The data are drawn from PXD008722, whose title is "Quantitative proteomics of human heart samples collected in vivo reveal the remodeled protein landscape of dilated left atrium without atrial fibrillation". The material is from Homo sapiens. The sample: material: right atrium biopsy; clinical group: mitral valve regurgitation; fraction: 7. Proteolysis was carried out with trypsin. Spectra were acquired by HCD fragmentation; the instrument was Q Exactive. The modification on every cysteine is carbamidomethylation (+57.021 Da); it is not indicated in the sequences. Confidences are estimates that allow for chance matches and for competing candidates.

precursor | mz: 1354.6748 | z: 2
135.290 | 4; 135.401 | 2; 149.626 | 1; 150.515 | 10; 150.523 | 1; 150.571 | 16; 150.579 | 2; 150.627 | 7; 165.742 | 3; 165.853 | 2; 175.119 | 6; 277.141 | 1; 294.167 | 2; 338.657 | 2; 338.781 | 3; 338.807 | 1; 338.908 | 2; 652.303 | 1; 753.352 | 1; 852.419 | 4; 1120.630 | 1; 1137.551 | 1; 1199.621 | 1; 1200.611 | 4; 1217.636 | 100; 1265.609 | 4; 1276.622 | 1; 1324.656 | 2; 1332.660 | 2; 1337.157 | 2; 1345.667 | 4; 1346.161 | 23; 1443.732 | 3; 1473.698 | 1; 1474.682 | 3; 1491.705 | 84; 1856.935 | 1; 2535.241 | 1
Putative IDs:
* HRQGPVNLLSDPEQGVEVTGQYER | probable, 90%
Mods: none
Calculated mass: 2707.3314 Da
Precursor error: +1.3 ppm
Matched intensity: 79%
Backbone bonds with an ion: 8 of 23
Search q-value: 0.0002
Neutral mass: 2707.335 Da
Ions assigned: y1 = 175.119; y5 = 652.303; y6 = 753.352; y7 = 852.419; y10 = 1137.551; y11 = 1265.609; y13 = 1491.705; b2 = 294.167; b11 = 1217.636; b13 = 1443.732; b17 = 1856.935; y13-H2O = 1473.698; y13-NH3 = 1474.682; b2-NH3 = 277.141; b11-H2O = 1199.621; b11-NH3 = 1200.611; precursor-H2O++ = 1345.667; precursor-NH3++ = 1346.161